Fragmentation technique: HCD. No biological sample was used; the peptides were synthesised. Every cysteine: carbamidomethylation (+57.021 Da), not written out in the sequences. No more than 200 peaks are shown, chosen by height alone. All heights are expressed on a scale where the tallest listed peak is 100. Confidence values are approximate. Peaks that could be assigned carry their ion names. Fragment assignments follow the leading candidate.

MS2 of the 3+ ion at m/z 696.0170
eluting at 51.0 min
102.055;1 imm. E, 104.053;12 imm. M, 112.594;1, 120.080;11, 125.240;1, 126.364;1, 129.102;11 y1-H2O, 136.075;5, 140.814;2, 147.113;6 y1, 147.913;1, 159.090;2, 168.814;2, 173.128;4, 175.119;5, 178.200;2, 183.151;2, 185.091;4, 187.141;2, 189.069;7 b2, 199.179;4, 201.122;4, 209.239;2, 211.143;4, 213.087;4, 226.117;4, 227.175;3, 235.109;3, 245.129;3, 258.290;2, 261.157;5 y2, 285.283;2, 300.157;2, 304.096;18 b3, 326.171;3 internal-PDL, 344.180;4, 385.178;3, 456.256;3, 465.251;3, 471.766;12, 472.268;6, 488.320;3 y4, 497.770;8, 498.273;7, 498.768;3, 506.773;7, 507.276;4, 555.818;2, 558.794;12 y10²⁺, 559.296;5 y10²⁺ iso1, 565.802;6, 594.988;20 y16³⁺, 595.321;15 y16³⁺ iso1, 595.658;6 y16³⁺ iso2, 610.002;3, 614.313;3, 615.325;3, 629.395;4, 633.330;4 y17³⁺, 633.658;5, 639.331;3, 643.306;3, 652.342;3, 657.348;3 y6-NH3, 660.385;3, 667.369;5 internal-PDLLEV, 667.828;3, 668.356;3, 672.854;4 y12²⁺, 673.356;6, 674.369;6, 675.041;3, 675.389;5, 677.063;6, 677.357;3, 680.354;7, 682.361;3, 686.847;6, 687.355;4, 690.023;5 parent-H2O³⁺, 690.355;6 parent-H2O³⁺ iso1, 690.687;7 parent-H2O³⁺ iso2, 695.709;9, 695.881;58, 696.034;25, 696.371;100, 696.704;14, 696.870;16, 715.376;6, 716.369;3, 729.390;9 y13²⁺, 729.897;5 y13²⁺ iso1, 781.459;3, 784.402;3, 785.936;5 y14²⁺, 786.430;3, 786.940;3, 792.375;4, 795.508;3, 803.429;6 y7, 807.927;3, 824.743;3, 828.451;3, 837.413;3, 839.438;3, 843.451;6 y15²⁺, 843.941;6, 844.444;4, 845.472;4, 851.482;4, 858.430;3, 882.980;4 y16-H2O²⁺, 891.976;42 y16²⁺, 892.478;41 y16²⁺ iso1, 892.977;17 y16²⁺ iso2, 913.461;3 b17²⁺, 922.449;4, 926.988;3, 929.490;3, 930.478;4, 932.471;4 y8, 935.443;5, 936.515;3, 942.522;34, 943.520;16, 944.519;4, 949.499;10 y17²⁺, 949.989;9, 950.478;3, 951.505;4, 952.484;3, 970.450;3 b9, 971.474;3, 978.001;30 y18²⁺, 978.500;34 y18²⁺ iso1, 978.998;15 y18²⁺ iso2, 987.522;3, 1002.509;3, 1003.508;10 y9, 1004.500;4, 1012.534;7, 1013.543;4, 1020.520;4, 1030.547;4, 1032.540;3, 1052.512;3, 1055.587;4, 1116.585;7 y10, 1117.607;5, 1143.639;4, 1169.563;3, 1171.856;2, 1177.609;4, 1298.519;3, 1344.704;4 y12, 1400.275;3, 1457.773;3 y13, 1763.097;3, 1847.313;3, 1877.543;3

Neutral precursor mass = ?
From (m/z − 1.00728) × 3 we get 2085.029 Da.

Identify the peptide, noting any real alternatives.
MGDPDLLEVLAEEGEKVNK (secure)